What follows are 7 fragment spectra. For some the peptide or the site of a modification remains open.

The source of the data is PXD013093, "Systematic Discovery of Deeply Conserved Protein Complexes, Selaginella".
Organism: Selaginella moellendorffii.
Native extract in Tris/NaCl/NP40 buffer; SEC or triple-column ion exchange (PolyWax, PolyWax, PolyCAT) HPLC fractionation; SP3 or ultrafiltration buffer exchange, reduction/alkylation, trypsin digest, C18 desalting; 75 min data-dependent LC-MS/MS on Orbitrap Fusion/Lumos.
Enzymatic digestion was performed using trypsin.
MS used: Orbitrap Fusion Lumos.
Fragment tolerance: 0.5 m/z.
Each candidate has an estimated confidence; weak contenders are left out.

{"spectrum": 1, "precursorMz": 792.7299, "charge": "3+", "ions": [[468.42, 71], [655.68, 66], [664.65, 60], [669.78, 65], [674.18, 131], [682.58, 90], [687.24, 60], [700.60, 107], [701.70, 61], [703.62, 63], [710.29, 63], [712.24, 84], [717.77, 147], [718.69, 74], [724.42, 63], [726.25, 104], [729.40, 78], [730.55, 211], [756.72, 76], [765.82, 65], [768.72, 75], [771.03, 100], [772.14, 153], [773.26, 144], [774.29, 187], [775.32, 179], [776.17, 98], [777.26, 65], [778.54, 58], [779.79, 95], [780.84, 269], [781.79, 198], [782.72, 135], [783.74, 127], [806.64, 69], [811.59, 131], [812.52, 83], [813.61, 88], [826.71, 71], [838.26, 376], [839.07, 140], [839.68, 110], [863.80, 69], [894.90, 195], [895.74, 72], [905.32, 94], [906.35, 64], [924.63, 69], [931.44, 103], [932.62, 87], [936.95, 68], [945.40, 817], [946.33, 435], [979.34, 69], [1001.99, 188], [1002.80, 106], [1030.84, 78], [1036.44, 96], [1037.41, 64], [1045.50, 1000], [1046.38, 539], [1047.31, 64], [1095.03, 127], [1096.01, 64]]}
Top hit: DAVSITLIQ[+0.9840]SGDHILNMFDER with an M+1 precursor
Estimated confidence: 75%
Other possibilities: DAVSITLIQSGDHILN[+0.9840]MFDER with an M+1 precursor (prob. 15%)
Measured neutral mass: 2375.168 Da (M+1 peak)
Peak assignments under the best match: 1045.50 [y18++] | 945.40 [y16++] | 838.26 [y14++] | 730.55 [y19+++] | 894.90 [y15++] | 1001.99 [y17++] | 674.18 [y11++] | 811.59 [y6+] | 1095.03 [y19++] | 726.25 [b14++] | 1036.44 [b19++ or y18-H2O++] | 905.32 [b17++] | 813.61 [b8+] | 812.52 [y6+ M+1]

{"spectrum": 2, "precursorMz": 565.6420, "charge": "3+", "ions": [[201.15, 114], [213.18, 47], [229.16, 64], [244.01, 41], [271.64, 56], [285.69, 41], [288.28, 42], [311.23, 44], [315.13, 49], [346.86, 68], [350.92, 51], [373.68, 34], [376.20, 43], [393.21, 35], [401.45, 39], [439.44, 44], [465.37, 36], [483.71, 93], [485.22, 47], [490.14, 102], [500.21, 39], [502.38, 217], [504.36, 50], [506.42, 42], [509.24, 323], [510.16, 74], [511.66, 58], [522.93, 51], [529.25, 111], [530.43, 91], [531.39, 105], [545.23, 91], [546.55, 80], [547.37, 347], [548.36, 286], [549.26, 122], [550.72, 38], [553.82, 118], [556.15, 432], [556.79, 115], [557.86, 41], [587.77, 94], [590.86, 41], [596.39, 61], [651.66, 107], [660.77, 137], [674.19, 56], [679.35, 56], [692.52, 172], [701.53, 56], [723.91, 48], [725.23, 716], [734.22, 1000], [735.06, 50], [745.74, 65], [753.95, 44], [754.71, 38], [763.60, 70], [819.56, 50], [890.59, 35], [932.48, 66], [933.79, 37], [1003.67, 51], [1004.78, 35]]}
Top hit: DIFQSLDLAW[+3.9949]TLLR
Estimated confidence: 90%
Other possibilities: -
Modifications: oxidation to kynurenine on W10; Intensity explained: 43%; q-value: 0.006; Measured neutral mass: 1693.904 Da; Stretches of unproven order: D1-I2, S5-D7, T11-L12, L13-R14
Peak assignments: 734.22 [y12++] | 725.23 [y12-H2O++] | 502.38 [y4+] | 692.52 [y5+] | 660.77 [y11++] | 201.15 [a2+ or y3++] | 651.66 [y11-H2O++] | 763.60 [y6+] | 932.48 [b8+] | 229.16 [b2+] | 596.39 [y10++] | 1003.67 [b9+] | 819.56 [b7+] | 504.36 [b4+] | 376.20 [b3+] | 288.28 [y2+] | 1004.78 [b9+ M+1]

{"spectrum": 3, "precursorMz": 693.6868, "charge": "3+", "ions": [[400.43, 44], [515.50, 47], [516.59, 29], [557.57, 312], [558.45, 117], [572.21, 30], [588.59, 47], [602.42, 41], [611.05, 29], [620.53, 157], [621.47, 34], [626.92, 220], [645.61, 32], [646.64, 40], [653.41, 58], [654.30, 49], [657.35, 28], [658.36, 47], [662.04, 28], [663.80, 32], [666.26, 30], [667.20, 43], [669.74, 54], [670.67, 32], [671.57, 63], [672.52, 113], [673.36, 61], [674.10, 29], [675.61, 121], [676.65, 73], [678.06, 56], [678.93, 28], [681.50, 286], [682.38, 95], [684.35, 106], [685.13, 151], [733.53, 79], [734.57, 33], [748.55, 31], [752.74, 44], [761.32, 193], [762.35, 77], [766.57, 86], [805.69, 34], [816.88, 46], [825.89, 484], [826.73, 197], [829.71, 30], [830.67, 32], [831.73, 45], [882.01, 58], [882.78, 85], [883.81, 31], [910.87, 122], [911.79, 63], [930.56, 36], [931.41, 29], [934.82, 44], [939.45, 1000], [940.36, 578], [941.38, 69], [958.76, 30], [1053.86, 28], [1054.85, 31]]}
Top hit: AEGGLEQTYVMVKPDGVQR with an M+2 precursor
Estimated confidence: 95%
Other possibilities: -
Modifications: none; Intensity explained: 37%; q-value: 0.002; Measured neutral mass: 2078.039 Da (M+2 peak); Stretches of unproven order: A1-E2, G4-L5, Q7-T8, Y9-K13, P14-R19
Peak assignments: 939.45 [y17++] | 825.89 [y14++] | 557.57 [b6+] | 761.32 [y13++] | 910.87 [y16++] | 558.45 [b6+ M+1] | 671.57 [y6+] | 646.64 [y11++]

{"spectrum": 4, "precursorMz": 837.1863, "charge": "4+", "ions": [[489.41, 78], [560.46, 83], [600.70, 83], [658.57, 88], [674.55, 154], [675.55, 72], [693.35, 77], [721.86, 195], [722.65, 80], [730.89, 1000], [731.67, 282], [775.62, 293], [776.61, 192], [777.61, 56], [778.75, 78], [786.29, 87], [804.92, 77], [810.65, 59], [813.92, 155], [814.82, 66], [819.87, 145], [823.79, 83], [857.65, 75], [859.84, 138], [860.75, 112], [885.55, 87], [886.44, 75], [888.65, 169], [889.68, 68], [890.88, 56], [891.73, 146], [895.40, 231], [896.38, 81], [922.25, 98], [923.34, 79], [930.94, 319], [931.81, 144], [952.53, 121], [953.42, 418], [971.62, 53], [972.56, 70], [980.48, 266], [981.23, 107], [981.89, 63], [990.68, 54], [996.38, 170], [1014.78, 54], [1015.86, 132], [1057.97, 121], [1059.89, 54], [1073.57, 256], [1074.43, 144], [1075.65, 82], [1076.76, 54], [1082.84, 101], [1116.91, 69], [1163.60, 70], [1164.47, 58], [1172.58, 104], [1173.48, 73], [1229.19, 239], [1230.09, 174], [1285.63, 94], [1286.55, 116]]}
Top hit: EKVVGIDLGTTNSAVAAMEGGKPTIITN[+0.9840]SEGQR with an M+1 precursor
Estimated confidence: 50%
Other possibilities: EKVVGIDLGTTNSAVAAMEGGKPTIITNSEGQ[+0.9840]R with an M+1 precursor (prob. 5%)
Measured neutral mass: 3344.716 Da (M+1 peak)
Peak assignments under the best match: 930.94 [y18++] | 980.48 [y19++] | 895.40 [y17++] | 813.92 [b17++] | 859.84 [y16++] | 560.46 [y10++] | 489.41 [y4+] | 804.92 [b17-H2O++] | 693.35 [b14++] | 972.56 [b20++] | 971.62 [y19-H2O++]

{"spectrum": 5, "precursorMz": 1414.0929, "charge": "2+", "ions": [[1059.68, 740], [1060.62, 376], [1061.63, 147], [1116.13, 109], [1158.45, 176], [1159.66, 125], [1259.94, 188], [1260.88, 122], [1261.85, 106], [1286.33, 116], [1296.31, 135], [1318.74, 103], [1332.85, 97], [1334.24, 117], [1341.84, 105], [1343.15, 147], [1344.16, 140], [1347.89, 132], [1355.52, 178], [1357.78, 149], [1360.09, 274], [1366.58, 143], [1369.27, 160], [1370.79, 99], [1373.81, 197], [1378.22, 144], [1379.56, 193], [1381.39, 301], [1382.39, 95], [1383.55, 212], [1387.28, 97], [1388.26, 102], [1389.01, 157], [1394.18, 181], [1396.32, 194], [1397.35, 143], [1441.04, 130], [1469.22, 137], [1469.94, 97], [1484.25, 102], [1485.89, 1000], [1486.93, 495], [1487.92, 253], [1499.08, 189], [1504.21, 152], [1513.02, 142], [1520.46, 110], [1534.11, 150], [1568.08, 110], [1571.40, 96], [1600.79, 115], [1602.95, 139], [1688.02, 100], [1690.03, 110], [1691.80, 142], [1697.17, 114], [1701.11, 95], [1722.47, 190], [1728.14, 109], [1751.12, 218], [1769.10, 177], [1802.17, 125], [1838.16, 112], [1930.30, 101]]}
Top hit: EAGFETIMM[+15.9949]NSNPETVSTDYDTSDR with an M+1 precursor
Estimated confidence: 20%
Other possibilities: EAGFETIMM[+15.9949]NSN[+0.9840]PETVSTDYDTSDR (prob. 20%); EAGFETIM[+15.9949]MNSNPETVSTDYDTSDR with an M+1 precursor (prob. 10%)
Measured neutral mass: 2826.171 Da (M+1 peak)
Peak assignments under the best match: 1485.89 [y13+] | 1059.68 [y9+] | 1486.93 [y13+ M+1] | 1060.62 [y9+ M+1] | 1259.94 [y11+] | 1260.88 [y11+ M+1] | 1341.84 [b12+]

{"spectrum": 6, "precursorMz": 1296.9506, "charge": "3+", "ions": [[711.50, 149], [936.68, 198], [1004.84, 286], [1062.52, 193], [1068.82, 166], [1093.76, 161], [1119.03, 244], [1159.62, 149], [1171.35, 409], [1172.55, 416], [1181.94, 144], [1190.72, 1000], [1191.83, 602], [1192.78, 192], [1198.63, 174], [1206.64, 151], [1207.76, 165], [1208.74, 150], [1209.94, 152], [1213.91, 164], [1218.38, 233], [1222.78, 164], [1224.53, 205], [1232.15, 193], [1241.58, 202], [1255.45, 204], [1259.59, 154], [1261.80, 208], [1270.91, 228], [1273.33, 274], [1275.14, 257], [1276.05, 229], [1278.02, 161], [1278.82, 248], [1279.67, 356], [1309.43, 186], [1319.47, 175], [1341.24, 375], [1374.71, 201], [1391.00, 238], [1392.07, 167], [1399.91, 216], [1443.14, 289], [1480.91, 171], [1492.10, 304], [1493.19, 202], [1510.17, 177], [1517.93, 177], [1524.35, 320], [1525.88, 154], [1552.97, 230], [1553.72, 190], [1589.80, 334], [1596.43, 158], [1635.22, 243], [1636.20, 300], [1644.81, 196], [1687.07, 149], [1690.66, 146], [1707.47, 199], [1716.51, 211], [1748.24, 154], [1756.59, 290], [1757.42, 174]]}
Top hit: unidentified
Measured neutral mass: 3887.830 Da

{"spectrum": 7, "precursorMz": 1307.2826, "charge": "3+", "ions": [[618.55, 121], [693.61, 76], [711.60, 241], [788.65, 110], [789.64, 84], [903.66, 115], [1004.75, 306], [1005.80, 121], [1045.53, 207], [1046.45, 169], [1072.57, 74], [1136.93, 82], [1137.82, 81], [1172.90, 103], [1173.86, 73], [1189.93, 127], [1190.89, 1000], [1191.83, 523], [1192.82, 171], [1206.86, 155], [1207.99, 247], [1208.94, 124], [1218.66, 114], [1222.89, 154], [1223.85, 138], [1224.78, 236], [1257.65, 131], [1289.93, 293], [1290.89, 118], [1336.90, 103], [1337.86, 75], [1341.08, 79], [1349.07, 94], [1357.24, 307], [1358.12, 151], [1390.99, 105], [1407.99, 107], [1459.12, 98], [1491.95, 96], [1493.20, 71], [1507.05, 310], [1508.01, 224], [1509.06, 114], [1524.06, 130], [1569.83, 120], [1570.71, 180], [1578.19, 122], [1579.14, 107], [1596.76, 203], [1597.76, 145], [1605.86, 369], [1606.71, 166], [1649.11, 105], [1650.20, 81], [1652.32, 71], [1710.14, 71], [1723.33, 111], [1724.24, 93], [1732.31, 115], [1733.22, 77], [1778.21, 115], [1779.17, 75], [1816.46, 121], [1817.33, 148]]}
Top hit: MTPQPGVPAEEAGAAVAAESSTGTW[+31.9898]TTVWTDGLTNLDR
Estimated confidence: 80%
Other possibilities: -
Measured neutral mass: 3918.826 Da
Peak assignments: 1190.89 [y10+] | 1191.83 [y10+ M+1] | 1507.05 [b16+] | 1004.75 [y9+] | 1289.93 [y11+] | 1207.99 [y22++] | 711.60 [b7+] | 1508.01 [b16+ M+1] | 618.55 [y5+] | 1005.80 [y9+ M+1] | 1290.89 [y11+ M+1] | 1778.21 [b19+] | 1732.31 [y34++] | 903.66 [y8+] | 788.65 [y7+] | 1407.99 [b15+] | 1390.99 [y12+] | 1649.11 [b18+] | 1336.90 [b14+] | 1459.12 [b29++] | 1491.95 [y13+] | 1136.93 [y20++] | 1650.20 [b18+ M+1] | 693.61 [b7-H2O+] | 1779.17 [b19+ M+1] | 1337.86 [b14+ M+1] | 1710.14 [y14+]